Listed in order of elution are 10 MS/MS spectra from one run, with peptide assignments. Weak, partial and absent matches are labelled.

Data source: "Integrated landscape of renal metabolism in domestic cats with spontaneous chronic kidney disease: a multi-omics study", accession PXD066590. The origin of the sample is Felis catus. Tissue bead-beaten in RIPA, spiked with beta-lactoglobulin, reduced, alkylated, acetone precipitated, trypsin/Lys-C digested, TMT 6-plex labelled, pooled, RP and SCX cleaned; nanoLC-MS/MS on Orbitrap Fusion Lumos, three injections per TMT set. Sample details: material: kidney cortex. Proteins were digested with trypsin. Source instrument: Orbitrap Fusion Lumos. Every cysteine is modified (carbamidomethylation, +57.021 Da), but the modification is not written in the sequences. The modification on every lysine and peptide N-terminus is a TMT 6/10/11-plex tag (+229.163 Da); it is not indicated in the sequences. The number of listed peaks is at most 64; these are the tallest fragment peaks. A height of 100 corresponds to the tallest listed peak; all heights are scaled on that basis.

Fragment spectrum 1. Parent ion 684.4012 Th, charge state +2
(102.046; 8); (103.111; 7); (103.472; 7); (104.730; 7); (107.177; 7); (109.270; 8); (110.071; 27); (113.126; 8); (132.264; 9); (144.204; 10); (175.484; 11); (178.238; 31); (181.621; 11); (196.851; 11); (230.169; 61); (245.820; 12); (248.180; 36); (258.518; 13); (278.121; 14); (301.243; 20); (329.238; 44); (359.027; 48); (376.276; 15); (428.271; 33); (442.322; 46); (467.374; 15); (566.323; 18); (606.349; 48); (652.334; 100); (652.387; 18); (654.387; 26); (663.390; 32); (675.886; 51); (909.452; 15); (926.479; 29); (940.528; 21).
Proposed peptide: VLPGTQDRPR (high, 90%)
Formula: C56[13C]4H103N18[15N]O17
Precursor neutral mass: 1366.788 Da
Residues whose order the peaks leave open: P3-D7, R8-R10
Fragment matches:
230.169: whole tag
301.243: a_1
329.238: b_1
428.271: y_3
442.322: b_2
675.886: prec-NH3++
909.452: y_8-NH3
926.479: y_8
940.528: b_7

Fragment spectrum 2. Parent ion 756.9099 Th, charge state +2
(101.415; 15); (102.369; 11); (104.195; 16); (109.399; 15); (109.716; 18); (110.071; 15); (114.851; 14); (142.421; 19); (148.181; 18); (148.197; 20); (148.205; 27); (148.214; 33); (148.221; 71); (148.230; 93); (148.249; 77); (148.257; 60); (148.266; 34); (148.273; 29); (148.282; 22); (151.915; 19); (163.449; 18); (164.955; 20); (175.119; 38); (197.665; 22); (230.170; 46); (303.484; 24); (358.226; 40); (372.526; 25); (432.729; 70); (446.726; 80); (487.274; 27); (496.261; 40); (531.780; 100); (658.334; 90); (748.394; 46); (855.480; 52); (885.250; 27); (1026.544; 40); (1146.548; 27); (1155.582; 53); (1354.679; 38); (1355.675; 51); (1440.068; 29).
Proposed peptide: QEGNPHVALYR (very high, 99%)
Formula: C64[13C]4H106N19[15N]O19
Precursor neutral mass: 1511.805 Da
Residues whose order the peaks leave open: G3-N4, P5-H6, L9-Y10
Fragment matches:
110.071: immonium H
175.119: y_1
230.170: whole tag
358.226: b_1
446.726: b_6++
487.274: b_2
496.261: b_7++
531.780: b_8++
658.334: b_4
748.394: prec-NH3++
855.480: y_7
1026.544: y_9
1155.582: y_10

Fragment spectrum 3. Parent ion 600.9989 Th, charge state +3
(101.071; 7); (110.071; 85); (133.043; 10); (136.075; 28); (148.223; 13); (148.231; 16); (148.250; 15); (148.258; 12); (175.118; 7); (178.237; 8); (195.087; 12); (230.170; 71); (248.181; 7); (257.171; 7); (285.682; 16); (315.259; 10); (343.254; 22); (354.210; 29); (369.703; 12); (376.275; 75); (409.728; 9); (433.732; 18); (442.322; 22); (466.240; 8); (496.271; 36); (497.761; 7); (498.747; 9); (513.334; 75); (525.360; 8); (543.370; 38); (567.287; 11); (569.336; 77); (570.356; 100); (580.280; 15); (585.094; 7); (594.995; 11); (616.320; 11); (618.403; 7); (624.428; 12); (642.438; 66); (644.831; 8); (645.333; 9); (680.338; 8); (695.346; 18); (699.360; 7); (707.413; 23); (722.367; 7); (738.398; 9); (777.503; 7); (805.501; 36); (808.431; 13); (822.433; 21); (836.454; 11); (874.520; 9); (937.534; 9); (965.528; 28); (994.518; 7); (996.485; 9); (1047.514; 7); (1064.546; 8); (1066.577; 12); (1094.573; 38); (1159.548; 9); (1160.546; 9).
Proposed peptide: LVTVYCEHGHK (very high, 99%)
Formula: C75[13C]8H131N19[15N]2O21S
Precursor neutral mass: 1799.975 Da
Residues whose order the peaks leave open: none
Fragment matches:
110.071: immonium H
133.043: immonium C(cam)
136.075: immonium Y
195.087: int HG
230.170: whole tag
257.171: y_2++
285.682: y_3++
315.259: a_1
343.254: b_1
354.210: y_4++
376.275: y_1
409.728: y_5-H2O++
442.322: b_2
498.747: y_6++
513.334: y_2
525.360: b_3-H2O
543.370: b_3
570.356: y_3
580.280: y_7++
594.995: prec-H2O+++
616.320: b_8++
624.428: b_4-H2O
642.438: b_4
644.831: b_9++
645.333: b_9++ iso1
680.338: y_9++
707.413: y_4
777.503: a_5
805.501: b_5
836.454: y_5
937.534: a_6
965.528: b_6
996.485: y_6
1066.577: a_7
1094.573: b_7
1159.548: y_7
1160.546: y_7 iso1

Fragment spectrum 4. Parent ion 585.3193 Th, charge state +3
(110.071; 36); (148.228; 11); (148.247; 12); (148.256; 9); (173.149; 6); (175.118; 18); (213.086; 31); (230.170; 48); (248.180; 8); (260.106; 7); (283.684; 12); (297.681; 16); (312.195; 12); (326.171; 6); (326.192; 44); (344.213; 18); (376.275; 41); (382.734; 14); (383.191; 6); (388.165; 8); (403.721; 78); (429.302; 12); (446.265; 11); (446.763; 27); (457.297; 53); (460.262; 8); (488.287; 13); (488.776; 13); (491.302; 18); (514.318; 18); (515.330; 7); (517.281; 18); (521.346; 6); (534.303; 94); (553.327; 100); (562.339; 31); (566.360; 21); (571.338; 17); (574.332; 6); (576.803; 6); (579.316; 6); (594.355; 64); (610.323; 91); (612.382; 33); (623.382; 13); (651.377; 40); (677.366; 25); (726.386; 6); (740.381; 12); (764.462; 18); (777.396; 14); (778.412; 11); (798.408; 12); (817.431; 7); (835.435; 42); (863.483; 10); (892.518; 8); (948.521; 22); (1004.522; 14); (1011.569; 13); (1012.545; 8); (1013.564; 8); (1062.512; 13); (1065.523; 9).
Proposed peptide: NLHPDLGTDADK (very high, 99%)
Formula: C70[13C]8H126N18[15N]2O25
Precursor neutral mass: 1752.936 Da
Residues whose order the peaks leave open: P4-D5
Fragment matches:
110.071: immonium H
230.170: whole tag
297.681: b_3++
326.171: int PDL
344.213: b_1
376.275: y_1
383.191: int PDLG
403.721: b_5++
429.302: a_2
457.297: b_2
460.262: b_6++
488.776: b_7++
491.302: y_2
562.339: y_3
566.360: a_3
579.316: prec-H2O+++
594.355: b_3
677.366: y_4
778.412: y_5
817.431: y_6-H2O
835.435: y_6
948.521: y_7

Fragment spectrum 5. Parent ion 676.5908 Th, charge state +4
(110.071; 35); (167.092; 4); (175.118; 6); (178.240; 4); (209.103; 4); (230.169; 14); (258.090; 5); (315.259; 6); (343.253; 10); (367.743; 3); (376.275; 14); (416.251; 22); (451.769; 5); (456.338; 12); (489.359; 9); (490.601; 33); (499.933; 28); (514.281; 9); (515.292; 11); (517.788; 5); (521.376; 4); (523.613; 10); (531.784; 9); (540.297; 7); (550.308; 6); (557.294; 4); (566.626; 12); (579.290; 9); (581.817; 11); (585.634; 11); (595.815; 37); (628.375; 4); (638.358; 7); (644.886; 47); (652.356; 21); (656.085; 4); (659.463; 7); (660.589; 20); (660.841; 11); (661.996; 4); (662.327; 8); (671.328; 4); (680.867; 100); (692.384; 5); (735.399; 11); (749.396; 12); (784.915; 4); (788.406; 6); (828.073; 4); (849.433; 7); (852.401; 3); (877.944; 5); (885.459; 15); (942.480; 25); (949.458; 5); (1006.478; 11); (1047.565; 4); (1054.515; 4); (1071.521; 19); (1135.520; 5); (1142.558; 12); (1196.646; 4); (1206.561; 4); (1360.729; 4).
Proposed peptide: KEDACQLGHAEGPCLGM[Oxidation]VTR (very high, 99%)
Formula: C106[13C]8H189N31[15N]2O36S3
Precursor neutral mass: 2702.334 Da
Residues whose order the peaks leave open: K1-D3, G16-T19
Fragment matches:
110.071: immonium H
175.118: y_1
209.103: int HA
230.169: whole tag
258.090: int PC
416.251: b_3++
451.769: b_4++
499.933: b_9+++
515.292: y_5-CH4SO
523.613: b_10+++
531.784: b_5++
566.626: b_11+++
579.290: y_5
585.634: b_12+++
595.815: b_6++
628.375: y_6-CH4SO
652.356: b_7++
660.589: prec-CH4SO++++
660.841: prec-CH4SO++++ iso1
671.328: b_14+++
680.867: b_8++
749.396: b_9++
784.915: b_10++
788.406: y_7-CH4SO
849.433: b_11++
852.401: y_7
877.944: b_12++
885.459: y_8-CH4SO
942.480: y_9-CH4SO
949.458: y_8
1006.478: y_9
1054.515: b_15-NH3++
1071.521: y_10-CH4SO
1135.520: y_10
1142.558: y_11-CH4SO
1206.561: y_11
1360.729: b_8

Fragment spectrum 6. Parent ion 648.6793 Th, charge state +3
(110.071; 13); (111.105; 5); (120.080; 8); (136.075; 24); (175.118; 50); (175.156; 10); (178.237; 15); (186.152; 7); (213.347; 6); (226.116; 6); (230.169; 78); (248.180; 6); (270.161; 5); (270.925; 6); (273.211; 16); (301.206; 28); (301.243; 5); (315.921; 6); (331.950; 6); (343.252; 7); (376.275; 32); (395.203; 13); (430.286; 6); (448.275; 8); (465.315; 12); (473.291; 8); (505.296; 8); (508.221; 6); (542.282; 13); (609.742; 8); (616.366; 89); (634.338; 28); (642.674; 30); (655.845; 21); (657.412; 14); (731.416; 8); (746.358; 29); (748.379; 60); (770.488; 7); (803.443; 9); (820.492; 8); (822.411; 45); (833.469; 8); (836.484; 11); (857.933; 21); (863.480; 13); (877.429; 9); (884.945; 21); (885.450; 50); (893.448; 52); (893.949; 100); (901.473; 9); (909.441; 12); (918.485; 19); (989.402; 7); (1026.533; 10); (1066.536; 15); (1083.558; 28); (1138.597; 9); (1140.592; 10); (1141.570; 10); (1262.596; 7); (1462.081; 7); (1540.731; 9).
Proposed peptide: AFGENIGYSEKDR (very high, 99%)
Formula: C80[13C]8H136N20[15N]2O27
Precursor neutral mass: 1943.016 Da
Residues whose order the peaks leave open: S9-D12
Fragment matches:
120.080: immonium F
136.075: immonium Y
175.118: y_1
230.169: whole tag
273.211: a_1
301.206: b_1
448.275: b_2
473.291: int KD
505.296: b_3
542.282: y_7++
634.338: b_4
642.674: prec-H2O+++
655.845: y_9++
748.379: b_5
822.411: y_12++
863.480: y_5
885.450: b_12++
918.485: b_7
1026.533: y_6
1066.536: y_7-NH3
1083.558: y_7

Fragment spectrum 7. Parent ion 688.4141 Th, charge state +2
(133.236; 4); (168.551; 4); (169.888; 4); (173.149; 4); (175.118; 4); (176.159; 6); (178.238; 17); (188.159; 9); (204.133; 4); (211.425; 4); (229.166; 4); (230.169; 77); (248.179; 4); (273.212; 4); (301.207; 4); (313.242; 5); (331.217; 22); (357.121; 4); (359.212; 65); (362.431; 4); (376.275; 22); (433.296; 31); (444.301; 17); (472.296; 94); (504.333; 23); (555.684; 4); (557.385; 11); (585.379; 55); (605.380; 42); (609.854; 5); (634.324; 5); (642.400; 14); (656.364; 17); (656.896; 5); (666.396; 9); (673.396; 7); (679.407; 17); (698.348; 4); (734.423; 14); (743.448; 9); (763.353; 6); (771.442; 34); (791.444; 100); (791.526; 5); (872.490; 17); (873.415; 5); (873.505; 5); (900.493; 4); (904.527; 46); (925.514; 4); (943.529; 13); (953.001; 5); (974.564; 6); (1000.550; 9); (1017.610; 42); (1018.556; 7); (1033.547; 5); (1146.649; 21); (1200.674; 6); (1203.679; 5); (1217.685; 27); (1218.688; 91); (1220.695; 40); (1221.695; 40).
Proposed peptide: ELIGETAGK (very high, 99%)
Formula: C55[13C]8H108N12[15N]2O19
Precursor neutral mass: 1374.814 Da
Residues whose order the peaks leave open: none
Fragment matches:
230.169: whole tag
331.217: a_1
359.212: b_1
376.275: y_1
433.296: y_2
444.301: a_2
472.296: b_2
504.333: y_3
557.385: a_3
585.379: b_3
605.380: y_4
642.400: b_4
679.407: prec-H2O++
734.423: y_5
743.448: a_5
771.442: b_5
791.444: y_6
872.490: b_6
904.527: y_7
925.514: b_7-H2O
943.529: b_7
1000.550: b_8
1017.610: y_8

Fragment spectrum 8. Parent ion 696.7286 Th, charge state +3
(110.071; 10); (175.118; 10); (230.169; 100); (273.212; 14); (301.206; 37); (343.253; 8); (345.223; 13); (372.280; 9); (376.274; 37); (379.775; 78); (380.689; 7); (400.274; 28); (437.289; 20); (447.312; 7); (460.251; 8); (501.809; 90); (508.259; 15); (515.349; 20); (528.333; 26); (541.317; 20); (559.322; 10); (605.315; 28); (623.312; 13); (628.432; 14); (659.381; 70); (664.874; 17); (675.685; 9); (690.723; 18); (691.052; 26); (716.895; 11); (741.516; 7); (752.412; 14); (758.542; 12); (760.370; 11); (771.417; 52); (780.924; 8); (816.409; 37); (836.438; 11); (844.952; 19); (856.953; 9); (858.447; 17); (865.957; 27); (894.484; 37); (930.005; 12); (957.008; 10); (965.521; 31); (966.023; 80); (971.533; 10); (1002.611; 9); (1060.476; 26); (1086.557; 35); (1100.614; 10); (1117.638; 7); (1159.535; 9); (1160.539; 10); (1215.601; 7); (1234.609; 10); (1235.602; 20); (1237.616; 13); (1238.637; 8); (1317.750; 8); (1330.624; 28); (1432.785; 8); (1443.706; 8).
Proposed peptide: AVQQDSLDEDLIRK (very high, 99%)
Formula: C84[13C]8H156N22[15N]2O30
Precursor neutral mass: 2087.164 Da
Residues whose order the peaks leave open: I12-R13
Fragment matches:
230.169: whole tag
273.212: a_1
301.206: b_1
372.280: a_2
376.274: y_1
379.775: y_4++
400.274: b_2
437.289: y_5++
501.809: y_6++
515.349: y_2-NH3
528.333: b_3
559.322: y_7++
628.432: y_3-NH3
659.381: y_9++
690.723: prec-H2O+++
691.052: prec-NH3+++
716.895: y_10++
741.516: y_4-NH3
758.542: y_4
771.417: b_5
780.924: y_11++
836.438: y_12-NH3++
844.952: y_12++
856.953: b_13++
858.447: b_6
894.484: y_13++
971.533: b_7
1002.611: y_6
1086.557: b_8
1100.614: y_7-NH3
1117.638: y_7
1215.601: b_9
1317.750: y_9
1330.624: b_10
1432.785: y_10
1443.706: b_11

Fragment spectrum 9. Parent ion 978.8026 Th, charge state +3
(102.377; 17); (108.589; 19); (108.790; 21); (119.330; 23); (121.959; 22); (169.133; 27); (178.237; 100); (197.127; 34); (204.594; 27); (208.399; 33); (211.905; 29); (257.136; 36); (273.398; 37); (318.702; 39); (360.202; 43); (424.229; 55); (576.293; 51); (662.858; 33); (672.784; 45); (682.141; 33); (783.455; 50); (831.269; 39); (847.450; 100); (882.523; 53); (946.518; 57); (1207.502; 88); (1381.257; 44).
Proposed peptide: SIM[Oxidation]AAAGVPVVEGYHGEDQSDQCLR (low, 60%); else none of these (low, 40%)
Precursor neutral mass: 2933.386 Da
Fragment matches:
576.293: y_4
672.784: y_11++
783.455: b_7-CH4SO
847.450: b_7
882.523: b_8-CH4SO
946.518: b_8
1207.502: y_10

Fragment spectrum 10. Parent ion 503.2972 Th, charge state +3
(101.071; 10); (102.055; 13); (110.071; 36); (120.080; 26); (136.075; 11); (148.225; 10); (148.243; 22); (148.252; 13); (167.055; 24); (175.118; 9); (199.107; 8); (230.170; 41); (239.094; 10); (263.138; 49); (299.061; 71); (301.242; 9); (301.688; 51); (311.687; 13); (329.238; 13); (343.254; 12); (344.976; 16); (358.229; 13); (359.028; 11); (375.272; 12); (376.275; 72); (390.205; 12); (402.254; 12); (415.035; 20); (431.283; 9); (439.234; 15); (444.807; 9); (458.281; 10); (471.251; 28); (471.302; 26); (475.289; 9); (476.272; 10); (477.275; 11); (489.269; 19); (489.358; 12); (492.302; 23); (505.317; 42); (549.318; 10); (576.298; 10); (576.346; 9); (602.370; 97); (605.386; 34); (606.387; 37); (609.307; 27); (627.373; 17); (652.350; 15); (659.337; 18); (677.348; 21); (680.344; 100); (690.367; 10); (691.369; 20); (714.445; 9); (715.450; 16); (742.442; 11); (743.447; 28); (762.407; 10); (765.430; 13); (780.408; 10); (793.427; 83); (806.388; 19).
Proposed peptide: YESALLPEK (very high, 99%)
Formula: C64[13C]8H116N12[15N]2O20
Precursor neutral mass: 1506.870 Da
Residues whose order the peaks leave open: Y1-S3
Fragment matches:
102.055: immonium E
136.075: immonium Y
230.170: whole tag
301.688: y_3++
358.229: y_4++
376.275: y_1
505.317: y_2
549.318: y_8-H2O++
602.370: y_3
609.307: b_3
652.350: a_4
680.344: b_4
715.450: y_4
765.430: a_5
793.427: b_5